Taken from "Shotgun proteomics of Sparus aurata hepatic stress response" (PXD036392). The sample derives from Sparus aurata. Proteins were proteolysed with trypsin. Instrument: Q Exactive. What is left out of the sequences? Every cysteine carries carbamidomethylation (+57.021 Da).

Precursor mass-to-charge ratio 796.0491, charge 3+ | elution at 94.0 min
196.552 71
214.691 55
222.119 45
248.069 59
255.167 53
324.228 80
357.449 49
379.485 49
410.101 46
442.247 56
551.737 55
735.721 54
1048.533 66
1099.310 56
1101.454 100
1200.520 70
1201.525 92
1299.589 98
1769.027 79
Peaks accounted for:
  248.07 b2
  324.23 internal-PLL
  1101.45 y9
  1200.52 y10
  1201.53 y10 M+1
  1299.59 y11
Sequence: CSAGTSSPLLLVVDDTNHTQDR
ID confidence: 0.60
Neutral mass: 2385.125 Da